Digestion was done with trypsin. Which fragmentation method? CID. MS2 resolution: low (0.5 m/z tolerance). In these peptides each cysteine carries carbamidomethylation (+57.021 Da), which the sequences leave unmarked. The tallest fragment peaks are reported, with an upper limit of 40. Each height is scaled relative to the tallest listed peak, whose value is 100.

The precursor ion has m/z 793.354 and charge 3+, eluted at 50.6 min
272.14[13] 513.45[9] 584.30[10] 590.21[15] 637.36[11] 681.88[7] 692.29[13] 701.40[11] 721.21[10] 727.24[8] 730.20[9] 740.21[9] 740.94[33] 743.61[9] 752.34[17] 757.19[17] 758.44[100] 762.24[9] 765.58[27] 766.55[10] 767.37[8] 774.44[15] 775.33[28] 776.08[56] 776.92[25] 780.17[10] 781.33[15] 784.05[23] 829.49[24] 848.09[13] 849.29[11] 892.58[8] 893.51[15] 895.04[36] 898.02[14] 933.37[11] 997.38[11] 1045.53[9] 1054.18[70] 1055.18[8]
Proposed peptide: SDCQVMQQQCCQQLAQIPR (prob. 0.90)
Elemental formula: C93H156N32O33S4
Explained intensity: 36%
Neutral mass: 2377.040 Da
Matched peaks: y2 272.14 | y4 513.45 | y5 584.30 | b5 590.21 | y10^2 637.36 | y11^2 701.40 | b6 721.21 | y12^2 765.58 | y13^2 829.49 | y14^2 895.04 | b14^2 898.02 | b15^2 933.37 | b16^2 997.38 | b17^2 1054.18